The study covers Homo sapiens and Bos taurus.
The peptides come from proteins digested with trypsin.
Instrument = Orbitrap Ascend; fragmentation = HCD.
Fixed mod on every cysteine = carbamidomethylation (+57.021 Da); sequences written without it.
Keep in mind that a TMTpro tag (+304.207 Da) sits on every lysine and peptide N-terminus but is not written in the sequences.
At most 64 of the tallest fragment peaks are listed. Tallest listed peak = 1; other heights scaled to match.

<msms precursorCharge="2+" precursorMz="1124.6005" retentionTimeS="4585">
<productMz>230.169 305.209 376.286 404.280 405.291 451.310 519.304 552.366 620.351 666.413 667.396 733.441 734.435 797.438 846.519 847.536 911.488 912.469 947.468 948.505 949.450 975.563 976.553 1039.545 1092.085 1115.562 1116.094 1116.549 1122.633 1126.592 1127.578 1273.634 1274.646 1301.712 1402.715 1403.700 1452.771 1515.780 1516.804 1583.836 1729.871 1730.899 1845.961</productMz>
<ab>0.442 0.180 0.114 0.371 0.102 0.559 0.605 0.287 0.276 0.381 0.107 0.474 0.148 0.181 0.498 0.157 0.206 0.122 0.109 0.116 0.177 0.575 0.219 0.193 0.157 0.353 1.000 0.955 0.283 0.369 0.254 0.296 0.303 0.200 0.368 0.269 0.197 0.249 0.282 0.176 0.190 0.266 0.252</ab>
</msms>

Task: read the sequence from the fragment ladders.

At charge 2+, a precursor m/z of 1124.6005 gives a neutral mass of 2247.186 Da.

y fragments, read from the C-terminus, starting with one water and one proton (19.018):
y1 451.310: +432.292 = K(+304.21)
y2 552.366: +101.056 = T
y3 666.413: +114.047 = N
y4 797.438: +131.025 = M
y5 911.488: +114.050 = N
y6 1039.545: +128.057 = Q
y7 1126.592: +87.047 = S
y9 1402.715: +276.123 = a gap, perhaps E + F
y10 1515.780: +113.065 = L/I
Interval from the last y ion to the full peptide (MH+): 732.41 = residues not identified by this step

The b series is read from the N-terminus and starts from a proton (1.007):
b1 404.280: +403.273 = V with the terminal +304.21
b2 519.304: +115.024 = D
b3 620.351: +101.047 = T
b4 733.441: +113.090 = L/I
b5 846.519: +113.078 = L/I
b6 975.563: +129.044 = E
b7 1122.633: +147.070 = F

Matched to VDTILEFSQNMNTK, 2247.207 Da calc. Note that the steps do not separate L from I.

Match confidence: 99%
Peak labels: 1116.094 (precursor-17^2), 519.304 (b_2), 975.563 (b_6), 451.310 (y_1), 846.519 (b_5), 733.441 (b_4), 666.413 (y_3), 404.280 (b_1), 1126.592 (y_7), 1402.715 (y_9), 1274.646 (y_8+i), 1273.634 (y_8), 552.366 (y_2), 1122.633 (b_7), 620.351 (b_3), 1515.780 (y_10), 911.488 (y_5), 1039.545 (y_6), 1729.871 (y_12), 797.438 (y_4), 376.286 (a_1)